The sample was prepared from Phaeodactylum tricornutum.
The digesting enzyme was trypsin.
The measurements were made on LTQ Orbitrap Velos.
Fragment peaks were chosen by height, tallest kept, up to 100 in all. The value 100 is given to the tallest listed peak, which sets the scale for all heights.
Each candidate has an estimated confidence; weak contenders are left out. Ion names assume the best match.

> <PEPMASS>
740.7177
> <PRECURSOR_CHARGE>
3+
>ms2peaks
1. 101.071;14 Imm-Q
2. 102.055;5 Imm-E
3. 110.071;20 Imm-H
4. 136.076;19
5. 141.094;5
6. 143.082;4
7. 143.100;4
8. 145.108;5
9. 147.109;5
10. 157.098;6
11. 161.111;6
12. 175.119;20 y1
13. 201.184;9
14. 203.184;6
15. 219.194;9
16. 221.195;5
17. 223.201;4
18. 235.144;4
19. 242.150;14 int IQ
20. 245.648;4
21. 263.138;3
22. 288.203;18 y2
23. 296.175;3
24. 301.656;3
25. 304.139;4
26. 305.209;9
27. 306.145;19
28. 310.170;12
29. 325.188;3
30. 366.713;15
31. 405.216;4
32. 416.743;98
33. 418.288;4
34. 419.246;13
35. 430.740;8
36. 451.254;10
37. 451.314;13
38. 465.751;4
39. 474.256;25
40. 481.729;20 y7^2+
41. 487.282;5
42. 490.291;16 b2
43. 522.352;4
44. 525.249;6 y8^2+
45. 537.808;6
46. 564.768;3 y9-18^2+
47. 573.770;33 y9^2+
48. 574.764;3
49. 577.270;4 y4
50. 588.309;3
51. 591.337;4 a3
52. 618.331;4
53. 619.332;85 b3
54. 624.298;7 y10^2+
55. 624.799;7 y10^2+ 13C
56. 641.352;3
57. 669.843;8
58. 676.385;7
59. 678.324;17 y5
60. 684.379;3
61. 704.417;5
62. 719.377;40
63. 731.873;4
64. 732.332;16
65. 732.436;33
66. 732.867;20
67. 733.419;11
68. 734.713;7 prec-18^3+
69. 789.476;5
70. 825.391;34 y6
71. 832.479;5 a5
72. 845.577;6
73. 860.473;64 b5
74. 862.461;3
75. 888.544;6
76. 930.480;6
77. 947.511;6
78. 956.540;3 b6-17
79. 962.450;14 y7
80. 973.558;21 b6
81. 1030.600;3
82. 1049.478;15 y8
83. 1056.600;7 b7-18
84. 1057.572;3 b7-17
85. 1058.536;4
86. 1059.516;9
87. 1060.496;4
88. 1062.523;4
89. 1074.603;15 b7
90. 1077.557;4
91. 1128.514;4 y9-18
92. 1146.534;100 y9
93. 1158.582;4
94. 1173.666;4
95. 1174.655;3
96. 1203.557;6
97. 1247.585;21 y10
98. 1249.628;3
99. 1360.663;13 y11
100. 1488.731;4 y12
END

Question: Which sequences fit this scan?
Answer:
#1 (+304.21)-NAEIQLTPSHFTC(+57.02)ELR [99%]

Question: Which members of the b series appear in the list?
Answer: b2, b3, b5, b6 and b7.